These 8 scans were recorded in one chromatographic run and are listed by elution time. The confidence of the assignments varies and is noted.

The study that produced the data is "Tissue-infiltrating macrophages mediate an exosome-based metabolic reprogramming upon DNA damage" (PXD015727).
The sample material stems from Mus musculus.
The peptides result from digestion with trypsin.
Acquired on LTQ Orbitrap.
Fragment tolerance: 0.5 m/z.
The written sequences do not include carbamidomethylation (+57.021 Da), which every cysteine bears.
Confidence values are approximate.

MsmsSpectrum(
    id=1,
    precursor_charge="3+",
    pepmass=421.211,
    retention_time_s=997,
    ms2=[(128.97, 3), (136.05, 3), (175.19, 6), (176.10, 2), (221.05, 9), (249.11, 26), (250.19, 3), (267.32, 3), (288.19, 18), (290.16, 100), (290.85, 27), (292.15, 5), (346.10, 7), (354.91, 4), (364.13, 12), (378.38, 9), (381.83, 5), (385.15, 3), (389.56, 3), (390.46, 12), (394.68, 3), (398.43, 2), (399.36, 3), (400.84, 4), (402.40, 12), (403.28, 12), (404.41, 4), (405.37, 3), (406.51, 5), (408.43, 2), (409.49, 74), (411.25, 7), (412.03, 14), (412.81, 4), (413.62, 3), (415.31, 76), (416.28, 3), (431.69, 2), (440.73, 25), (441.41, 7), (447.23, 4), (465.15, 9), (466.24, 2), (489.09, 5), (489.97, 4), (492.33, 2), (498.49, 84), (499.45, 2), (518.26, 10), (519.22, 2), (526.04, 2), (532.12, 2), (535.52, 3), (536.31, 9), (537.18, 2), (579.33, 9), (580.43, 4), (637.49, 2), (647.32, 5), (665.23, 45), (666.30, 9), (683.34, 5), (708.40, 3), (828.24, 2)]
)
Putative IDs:
1. EHDTAEYKLR [0.99]
Molecular formula: C54H84N16O19
Calculated monoisotopic mass: 1260.6099 Da
Backbone bonds with an ion: 8 of 9
Annotated peaks:
- 175.19: y1
- 288.19: y2
- 579.33: y4
- 290.16: y4^2
- 708.40: y5
- 354.91: y5^2
- 390.46: y6^2
- 440.73: y7^2
- 498.49: y8^2
- 378.38: y9^3
- 683.34: b6
- 249.11: b2-18
- 364.13: b3-18
- 465.15: b4-18
- 665.23: b6-18
- 415.31: prec-18^3
- 136.05: imm Y
- 466.24: b4-18 iso1
- 580.43: y4 iso1
- 666.30: b6-18 iso1

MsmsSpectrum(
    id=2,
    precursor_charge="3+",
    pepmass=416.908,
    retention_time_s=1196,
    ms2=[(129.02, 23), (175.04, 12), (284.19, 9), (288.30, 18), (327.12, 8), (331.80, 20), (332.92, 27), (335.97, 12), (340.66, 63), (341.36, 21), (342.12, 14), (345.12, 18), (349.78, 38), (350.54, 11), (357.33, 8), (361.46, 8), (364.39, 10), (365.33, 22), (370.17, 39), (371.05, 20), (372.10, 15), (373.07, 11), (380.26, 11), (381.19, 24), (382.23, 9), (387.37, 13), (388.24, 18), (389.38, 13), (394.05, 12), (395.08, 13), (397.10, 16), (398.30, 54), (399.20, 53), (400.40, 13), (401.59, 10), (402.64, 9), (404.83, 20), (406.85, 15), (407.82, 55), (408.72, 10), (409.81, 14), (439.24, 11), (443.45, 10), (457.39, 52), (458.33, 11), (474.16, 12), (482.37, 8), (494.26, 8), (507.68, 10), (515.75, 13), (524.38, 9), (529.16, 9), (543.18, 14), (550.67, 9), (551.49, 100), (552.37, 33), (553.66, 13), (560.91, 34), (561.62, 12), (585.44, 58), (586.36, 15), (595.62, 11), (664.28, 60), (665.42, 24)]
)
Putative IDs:
1. RAAASKLGEFAK [0.98]
Molecular formula: C55H93N17O16
Calculated monoisotopic mass: 1247.6986 Da
Backbone bonds with an ion: 6 of 11
Annotated peaks:
- 365.33: y3
- 494.26: y4
- 551.49: y5
- 664.28: y6
- 332.92: y6^2
- 397.10: y7^2
- 370.17: b4
- 457.39: b5
- 585.44: b6
- 349.78: b7^2
- 458.33: b5 iso1
- 552.37: y5 iso1
- 586.36: b6 iso1
- 665.42: y6 iso1

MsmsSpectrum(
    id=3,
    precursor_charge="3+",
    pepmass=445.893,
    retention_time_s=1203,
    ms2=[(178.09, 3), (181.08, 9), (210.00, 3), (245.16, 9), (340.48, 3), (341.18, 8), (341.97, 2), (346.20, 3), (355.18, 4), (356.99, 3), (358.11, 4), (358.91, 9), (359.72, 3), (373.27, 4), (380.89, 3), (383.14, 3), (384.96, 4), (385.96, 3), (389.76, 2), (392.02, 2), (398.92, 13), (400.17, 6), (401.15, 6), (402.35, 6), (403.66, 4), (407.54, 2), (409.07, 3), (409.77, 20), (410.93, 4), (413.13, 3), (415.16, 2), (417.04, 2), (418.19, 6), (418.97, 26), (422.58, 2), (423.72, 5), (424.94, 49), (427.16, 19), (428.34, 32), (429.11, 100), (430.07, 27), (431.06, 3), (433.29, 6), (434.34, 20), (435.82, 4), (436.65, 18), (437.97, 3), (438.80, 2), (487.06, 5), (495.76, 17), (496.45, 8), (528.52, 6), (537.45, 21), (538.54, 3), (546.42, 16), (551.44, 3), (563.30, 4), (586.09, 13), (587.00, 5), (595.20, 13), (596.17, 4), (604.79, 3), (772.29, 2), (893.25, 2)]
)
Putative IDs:
1. M[+15.9949]PTPPSYKVGDK [0.99]
Molecular formula: C59H94N14O19S
Calculated monoisotopic mass: 1334.6540 Da
Backbone bonds with an ion: 5 of 11
Annotated peaks:
- 418.19: y4
- 546.42: y5
- 398.92: y7^2
- 495.76: y9^2
- 245.16: b2
- 346.20: b3
- 595.20: y11^2 or b11^2

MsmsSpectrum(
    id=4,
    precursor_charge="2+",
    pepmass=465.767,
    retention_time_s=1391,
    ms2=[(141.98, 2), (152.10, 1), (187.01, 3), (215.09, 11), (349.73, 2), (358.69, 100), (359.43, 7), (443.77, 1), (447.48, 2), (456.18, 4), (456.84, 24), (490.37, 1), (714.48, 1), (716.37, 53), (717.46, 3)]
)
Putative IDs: none found

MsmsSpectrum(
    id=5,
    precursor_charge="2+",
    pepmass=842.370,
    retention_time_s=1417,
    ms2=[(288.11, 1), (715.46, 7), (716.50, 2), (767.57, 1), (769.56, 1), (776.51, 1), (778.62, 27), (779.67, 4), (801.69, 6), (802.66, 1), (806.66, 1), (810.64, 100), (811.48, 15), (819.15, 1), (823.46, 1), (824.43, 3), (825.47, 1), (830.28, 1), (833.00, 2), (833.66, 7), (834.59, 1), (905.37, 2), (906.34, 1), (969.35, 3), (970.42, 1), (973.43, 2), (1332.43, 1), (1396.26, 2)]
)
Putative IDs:
1. [+42.0106]-ARGSVSDEEM[+15.9949]M[+15.9949]ELR [0.60]
2. anything else [0.40]
Annotated peaks:
- 288.11: y2
- 969.35: y7
- 715.46: b7
- 973.43: b9
- 716.50: b7 iso1
- 970.42: y7 iso1

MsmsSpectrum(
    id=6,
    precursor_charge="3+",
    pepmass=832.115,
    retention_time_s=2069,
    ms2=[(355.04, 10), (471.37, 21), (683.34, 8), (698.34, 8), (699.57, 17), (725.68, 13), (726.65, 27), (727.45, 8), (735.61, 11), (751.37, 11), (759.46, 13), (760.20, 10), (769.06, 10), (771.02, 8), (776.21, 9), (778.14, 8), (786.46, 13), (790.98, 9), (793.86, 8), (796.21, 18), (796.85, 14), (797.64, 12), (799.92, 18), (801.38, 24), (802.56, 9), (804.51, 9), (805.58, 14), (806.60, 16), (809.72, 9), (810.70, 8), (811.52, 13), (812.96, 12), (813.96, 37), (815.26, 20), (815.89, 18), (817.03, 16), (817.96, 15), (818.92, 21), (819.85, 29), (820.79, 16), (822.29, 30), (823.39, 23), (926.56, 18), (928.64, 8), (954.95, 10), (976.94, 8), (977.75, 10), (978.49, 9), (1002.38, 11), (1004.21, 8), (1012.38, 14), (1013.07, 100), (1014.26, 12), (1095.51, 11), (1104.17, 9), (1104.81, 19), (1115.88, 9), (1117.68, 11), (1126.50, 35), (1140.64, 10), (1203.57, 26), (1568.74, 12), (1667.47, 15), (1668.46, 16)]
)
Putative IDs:
1. YTNLTLRDYSGQGVVKLDVQPK [0.99]
Molecular formula: C111H180N30O35
Calculated monoisotopic mass: 2493.3227 Da
Backbone bonds with an ion: 10 of 21
Annotated peaks:
- 471.37: y4
- 699.57: y6
- 926.56: y8
- 759.46: y14^2
- 1002.38: y18^2
- 1115.88: y20^2
- 1140.64: b9
- 735.61: b13^2
- 1568.74: b14
- 954.95: b17^2
- 1126.50: b20^2

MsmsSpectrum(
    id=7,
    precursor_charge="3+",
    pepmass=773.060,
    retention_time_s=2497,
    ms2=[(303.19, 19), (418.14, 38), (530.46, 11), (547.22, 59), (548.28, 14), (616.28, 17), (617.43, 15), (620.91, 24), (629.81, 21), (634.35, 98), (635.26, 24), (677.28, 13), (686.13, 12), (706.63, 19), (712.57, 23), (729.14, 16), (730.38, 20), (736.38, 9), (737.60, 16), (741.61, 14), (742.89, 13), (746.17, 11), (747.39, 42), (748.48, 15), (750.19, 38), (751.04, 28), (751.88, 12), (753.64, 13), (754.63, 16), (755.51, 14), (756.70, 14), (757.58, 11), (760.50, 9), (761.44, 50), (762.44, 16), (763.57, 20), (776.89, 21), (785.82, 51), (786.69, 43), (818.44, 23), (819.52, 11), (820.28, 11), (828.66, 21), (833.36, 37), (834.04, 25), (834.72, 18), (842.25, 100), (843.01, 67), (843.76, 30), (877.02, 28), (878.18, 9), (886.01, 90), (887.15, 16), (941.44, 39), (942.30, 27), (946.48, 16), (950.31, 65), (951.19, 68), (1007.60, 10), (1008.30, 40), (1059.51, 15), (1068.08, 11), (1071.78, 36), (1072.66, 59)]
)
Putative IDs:
1. IALM[+15.9949]GHSFGGATVLQALSEDQR [0.90]
Molecular formula: C99H161N29O33S
Calculated monoisotopic mass: 2316.1532 Da
Backbone bonds with an ion: 8 of 21
Annotated peaks:
- 303.19: y2
- 418.14: y3
- 547.22: y4
- 634.35: y5
- 747.39: y6
- 818.44: y7
- 946.48: y8
- 1059.51: y9
- 629.81: b13^2
- 750.19: b15^2
- 785.82: b16^2
- 842.25: b17^2
- 886.01: b18^2
- 950.31: b19^2
- 1008.30: b20^2
- 616.28: y5-18
- 730.38: y6-17
- 548.28: y4 iso1
- 635.26: y5 iso1
- 748.48: y6 iso1
- 819.52: y7 iso1

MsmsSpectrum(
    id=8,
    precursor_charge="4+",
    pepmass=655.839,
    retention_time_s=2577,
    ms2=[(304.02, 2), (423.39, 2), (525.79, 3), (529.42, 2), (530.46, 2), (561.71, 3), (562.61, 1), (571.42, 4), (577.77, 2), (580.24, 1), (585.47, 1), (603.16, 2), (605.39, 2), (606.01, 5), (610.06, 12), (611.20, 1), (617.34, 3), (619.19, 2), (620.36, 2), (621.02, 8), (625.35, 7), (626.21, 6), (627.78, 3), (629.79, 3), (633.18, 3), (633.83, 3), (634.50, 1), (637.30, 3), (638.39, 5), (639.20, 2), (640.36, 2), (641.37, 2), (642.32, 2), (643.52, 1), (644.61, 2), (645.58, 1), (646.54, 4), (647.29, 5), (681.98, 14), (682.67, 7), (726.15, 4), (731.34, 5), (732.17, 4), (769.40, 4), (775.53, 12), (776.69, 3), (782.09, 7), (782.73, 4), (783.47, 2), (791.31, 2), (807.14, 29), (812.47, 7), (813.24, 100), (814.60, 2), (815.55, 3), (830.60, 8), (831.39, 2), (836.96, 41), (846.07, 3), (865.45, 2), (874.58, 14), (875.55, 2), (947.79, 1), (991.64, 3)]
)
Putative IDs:
1. IALM[+15.9949]GHSFGGATVLQALSEDQRFR [0.99]
Molecular formula: C114H182N34O35S
Calculated monoisotopic mass: 2619.3228 Da
Backbone bonds with an ion: 7 of 23
Annotated peaks:
- 681.98: y11^2
- 782.09: y13^2
- 846.07: y15^2
- 874.58: y16^2
- 991.64: y18^2
- 775.53: y21^3
- 813.24: y22^3
- 629.79: b13^2
- 807.14: y22-18^3 or y22-17^3